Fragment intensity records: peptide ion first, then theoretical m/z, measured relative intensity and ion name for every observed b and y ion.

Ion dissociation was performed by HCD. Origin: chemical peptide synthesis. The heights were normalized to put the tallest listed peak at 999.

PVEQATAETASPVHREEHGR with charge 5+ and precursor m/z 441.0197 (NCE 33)
175.119	163	y1
197.128	205	b2
232.140	41	y2
326.171	246	b3
369.199	163	y3
372.860	396	y9^3
392.196	81	y6^2
401.871	169	y10^3
454.230	343	b4
459.232	64	y12^3
460.726	447	y7^2
498.242	65	y4
502.247	34	y13^3
510.260	202	y8^2
525.267	216	b5
558.786	999	y9^2
602.302	627	y10^2
626.314	50	b6
627.284	68	y5
637.821	494	y11^2
657.317	107	b18^3
688.345	492	y12^2
752.866	102	y13^2

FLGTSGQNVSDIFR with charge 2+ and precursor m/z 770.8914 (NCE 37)
175.119	465	y1
261.160	573	b2
318.181	207	b3
322.187	308	y2
435.271	999	y3
550.298	230	y4
637.330	937	y5
736.399	449	y6
850.442	681	y7
978.500	218	y8
1035.522	681	y9
1106.511	25	b11
1122.554	776	y10
1223.601	166	y11
1280.623	963	y12
1393.707	40	y13

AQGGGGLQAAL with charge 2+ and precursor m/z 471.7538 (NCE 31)
132.102	999	y1
200.103	179	b2
203.139	311	y2
428.189	156	b6
541.273	287	b7
669.331	249	b8

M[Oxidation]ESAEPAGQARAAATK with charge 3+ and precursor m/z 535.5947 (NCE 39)
147.113	290	y1
248.160	200	y2
277.085	230	b2
319.198	65	y3
344.709	7	y7^2
364.117	80	b3
390.235	19	y4
408.738	8	y8^2
435.154	17	b4
437.249	108	y9^2
461.272	26	y5
472.767	142	y10^2
521.294	999	y11^2
564.197	18	b5
585.815	55	y12^2
617.373	28	y6
621.333	44	y13^2
664.849	46	y14^2
688.410	94	y7
729.371	7	y15^2
789.308	8	b8
816.469	64	y8
873.490	284	y9
944.527	201	y10
1041.580	417	y11
1170.623	21	y12

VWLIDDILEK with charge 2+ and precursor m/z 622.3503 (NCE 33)
147.113	83	y1
276.155	88	y2
286.155	947	b2
389.239	204	y3
399.239	193	b3
502.324	129	y4
572.816	21	y9^2
617.350	124	y5
732.377	406	y6
845.461	623	y7
958.546	999	y8
1144.625	86	y9

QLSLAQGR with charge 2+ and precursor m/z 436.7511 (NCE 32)
175.119	61	y1
216.122	4	y4^2
232.140	95	y2
242.150	46	b2
272.664	13	y5^2
316.180	3	y6^2
329.182	16	b3
360.199	189	y3
431.236	638	y4
513.303	3	b5
544.320	212	y5
631.352	999	y6
698.383	3	b7
744.436	87	y7

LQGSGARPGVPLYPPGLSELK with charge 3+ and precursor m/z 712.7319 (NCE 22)
147.113	16	y1
242.150	532	b2
260.197	29	y2
299.171	47	b3
335.685	8	b7^2
386.203	19	b4
420.745	640	y8^2
462.257	120	b10^2
502.277	115	y9^2
510.783	56	b11^2
558.819	19	y10^2
567.325	254	b12^2
607.345	395	y11^2
646.377	8	y6
648.857	529	b13^2
670.363	30	b7
697.383	69	b14^2
733.916	19	y14^2
743.430	117	y7
811.967	11	y15^2
840.483	558	y8
847.485	17	y16^2
875.996	60	y17^2
919.512	68	y18^2
923.506	185	b10
938.999	11	b19^2
948.023	999	y19^2
1003.546	113	y9
1012.052	16	y20^2
1116.630	17	y10
1133.643	52	b12
1213.683	36	y11
1296.706	119	b13

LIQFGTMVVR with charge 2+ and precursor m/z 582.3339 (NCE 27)
175.119	594	y1
227.175	250	b2
274.187	132	y2
355.234	171	b3
469.250	175	y8^2
525.792	145	y9^2
662.365	530	y6
809.434	857	y7
937.492	999	y8

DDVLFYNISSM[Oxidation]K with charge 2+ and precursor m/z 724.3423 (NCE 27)
147.113	23	y1
231.061	237	b2
294.148	44	y2
330.130	999	b3
381.180	151	y3
429.705	13	y7^2
443.214	304	b4
468.212	242	y4
503.239	31	y8^2
559.781	29	y9^2
581.296	75	y5
590.282	106	b5
609.315	12	y10^2
695.339	239	y6
753.345	27	b6
858.403	634	y7
867.388	14	b7
980.472	30	b8
1005.471	782	y8
1067.504	6	b9
1118.555	399	y9
1217.623	20	y10